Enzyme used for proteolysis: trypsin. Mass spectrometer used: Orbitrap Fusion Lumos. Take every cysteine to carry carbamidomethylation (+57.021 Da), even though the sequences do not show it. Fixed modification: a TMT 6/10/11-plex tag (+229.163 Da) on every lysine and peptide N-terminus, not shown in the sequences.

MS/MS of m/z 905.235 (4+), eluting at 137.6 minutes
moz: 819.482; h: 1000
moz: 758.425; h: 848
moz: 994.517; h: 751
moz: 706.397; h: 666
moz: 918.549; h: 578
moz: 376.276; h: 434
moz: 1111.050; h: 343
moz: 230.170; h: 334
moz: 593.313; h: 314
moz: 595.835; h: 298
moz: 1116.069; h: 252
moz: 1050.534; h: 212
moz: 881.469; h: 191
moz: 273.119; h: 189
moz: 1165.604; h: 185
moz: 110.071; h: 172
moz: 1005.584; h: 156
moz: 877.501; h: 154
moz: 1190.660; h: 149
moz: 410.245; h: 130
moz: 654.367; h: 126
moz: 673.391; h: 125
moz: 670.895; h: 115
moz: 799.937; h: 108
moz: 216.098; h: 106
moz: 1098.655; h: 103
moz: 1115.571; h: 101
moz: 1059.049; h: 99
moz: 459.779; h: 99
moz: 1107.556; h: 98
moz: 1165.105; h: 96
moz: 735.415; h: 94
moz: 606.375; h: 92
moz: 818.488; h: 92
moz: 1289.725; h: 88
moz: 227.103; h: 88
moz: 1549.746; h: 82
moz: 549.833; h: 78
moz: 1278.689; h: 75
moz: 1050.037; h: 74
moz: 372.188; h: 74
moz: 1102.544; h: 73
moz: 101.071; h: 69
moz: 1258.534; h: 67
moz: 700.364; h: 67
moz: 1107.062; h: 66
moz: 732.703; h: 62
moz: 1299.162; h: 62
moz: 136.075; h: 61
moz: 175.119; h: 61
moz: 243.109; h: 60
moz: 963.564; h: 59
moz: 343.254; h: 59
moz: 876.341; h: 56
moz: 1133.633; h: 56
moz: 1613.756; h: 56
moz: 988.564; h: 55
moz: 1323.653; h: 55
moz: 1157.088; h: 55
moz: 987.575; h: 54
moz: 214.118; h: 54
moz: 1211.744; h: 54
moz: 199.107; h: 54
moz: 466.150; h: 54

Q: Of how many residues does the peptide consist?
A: Length: 25 residues.

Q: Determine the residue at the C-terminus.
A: K = lysine.

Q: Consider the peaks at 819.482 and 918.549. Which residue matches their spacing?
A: Observed 99.067, residue mass 99.068, matched to valine (V).

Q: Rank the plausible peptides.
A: YAELLVSQGVVNQPEYEEEISKYDK - very high, 99%

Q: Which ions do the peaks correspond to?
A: immonium Q at 101.071, immonium Y at 136.075, internal PE-CO at 199.107, internal VN at 214.118, internal SQ at 216.098, internal PE at 227.103, intact tag at 230.170, internal NQ at 243.109, internal SQG at 273.119, internal VSQG at 372.188, y1 at 376.276, y5(2+) at 549.833, b3 at 593.313, y6(2+) at 606.375, y3 at 654.367, y7(2+) at 670.895, b4 at 706.397, y8(2+) at 735.415, y9(2+) at 799.937, b5 at 819.482, y10(2+) at 881.469, b6 at 918.549, b7-H2O at 987.575, y12(2+) at 994.517, b7 at 1005.584, y13-NH3(2+) at 1050.037, y5 at 1098.655, y14-NH3(2+) at 1107.062, y14-NH3(2+)+i at 1107.556, y14(2+) at 1115.571, y14(2+)+i at 1116.069, b8 at 1133.633, y15(2+) at 1165.105, y15(2+)+i at 1165.604, b9 at 1190.660, y6 at 1211.744, b10 at 1289.725

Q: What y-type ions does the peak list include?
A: y1, y3, y5, y6, y7, y8, y9, y10, y12, y14 and y15.

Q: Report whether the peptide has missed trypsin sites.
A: Yes, 1; the enzyme did not cut after K22.

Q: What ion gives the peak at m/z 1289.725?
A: The ion b10 accounts for m/z 1289.725: the first 10 residues (YAELLVSQGV), charge 1+.